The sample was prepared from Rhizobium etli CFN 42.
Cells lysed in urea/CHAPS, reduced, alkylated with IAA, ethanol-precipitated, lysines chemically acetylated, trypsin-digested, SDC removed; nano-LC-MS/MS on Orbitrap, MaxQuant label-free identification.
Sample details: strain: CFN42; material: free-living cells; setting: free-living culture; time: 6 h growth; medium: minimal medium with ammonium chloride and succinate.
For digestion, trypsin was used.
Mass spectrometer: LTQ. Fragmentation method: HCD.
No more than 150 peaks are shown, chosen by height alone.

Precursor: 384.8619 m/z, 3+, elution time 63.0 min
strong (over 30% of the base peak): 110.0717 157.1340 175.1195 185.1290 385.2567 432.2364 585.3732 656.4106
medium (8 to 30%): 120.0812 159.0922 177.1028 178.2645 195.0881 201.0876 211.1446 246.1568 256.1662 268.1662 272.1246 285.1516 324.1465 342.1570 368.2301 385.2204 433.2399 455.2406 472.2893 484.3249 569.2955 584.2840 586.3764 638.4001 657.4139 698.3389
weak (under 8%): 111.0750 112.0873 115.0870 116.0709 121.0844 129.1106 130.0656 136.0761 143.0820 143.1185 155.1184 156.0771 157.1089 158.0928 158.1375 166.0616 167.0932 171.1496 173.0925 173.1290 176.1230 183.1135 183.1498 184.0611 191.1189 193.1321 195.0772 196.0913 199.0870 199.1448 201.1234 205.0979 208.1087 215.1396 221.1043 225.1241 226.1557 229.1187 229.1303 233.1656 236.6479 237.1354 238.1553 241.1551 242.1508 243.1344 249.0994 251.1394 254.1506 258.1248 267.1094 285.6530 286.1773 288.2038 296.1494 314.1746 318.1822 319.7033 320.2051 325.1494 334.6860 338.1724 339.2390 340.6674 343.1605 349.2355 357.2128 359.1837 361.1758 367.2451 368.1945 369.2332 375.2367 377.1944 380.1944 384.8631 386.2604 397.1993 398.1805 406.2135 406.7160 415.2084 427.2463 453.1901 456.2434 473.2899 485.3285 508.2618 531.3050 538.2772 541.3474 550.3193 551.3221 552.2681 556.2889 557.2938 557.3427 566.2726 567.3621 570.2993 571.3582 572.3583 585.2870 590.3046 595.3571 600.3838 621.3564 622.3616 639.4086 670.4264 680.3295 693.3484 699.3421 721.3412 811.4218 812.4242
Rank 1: HGFLEHWAR (firm, 99%)
Modified residues: none | Theoretical neutral mass: 1151.5625 Da | Precursor mass error: +1.2 ppm | Share of listed intensity explained: 43% | Cleavages seen: 8 of 8 | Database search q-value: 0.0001 | Protein match: Uracil-DNA glycosylase (ung, Q2K580) | Location: 88-96 | Organism: Rhizobium etli | Neutral mass: 1151.564 Da | Order taken from the database: none
Fragment ions:
110.0717: immonium H
111.0750: immonium H 13C
112.0873: immonium R-NH3
120.0812: immonium F
121.0844: immonium F 13C
157.1089: y1-H2O
158.0928: y1-NH3
159.0922: immonium W
167.0932: a2
175.1195: y1
176.1230: y1 13C
177.1028: int. GF-CO
195.0881: b2
196.0913: b2 13C
205.0979: int. GF
208.1087: y3-NH3++
215.1396: int. LE-CO
225.1241: int. LE-H2O
229.1303: y2-NH3
243.1344: int. LE
246.1568: y2
249.0994: int. EH-H2O
258.1248: int. WA
267.1094: int. EH
285.1516: y4++
285.6530: y4++ 13C
318.1822: int. GFL
324.1465: b3-H2O
325.1494: b3-H2O 13C
340.6674: y5-H2O++
342.1570: b3
343.1605: b3 13C
361.1758: b6++
380.1944: int. LEH
384.8631: precursor+++
406.2135: y6++
406.7160: y6++ 13C
415.2084: y3-NH3
427.2463: a4
432.2364: y3
433.2399: y3 13C
453.1901: int. EHW
455.2406: b4
456.2434: b4 13C
508.2618: y8++
552.2681: y4-NH3
556.2889: a5
557.2938: a5 13C
566.2726: b5-H2O
569.2955: y4
570.2993: y4 13C
584.2840: b5
585.2870: b5 13C
680.3295: y5-H2O
693.3484: a6
698.3389: y5
699.3421: y5 13C
721.3412: b6
811.4218: y6
812.4242: y6 13C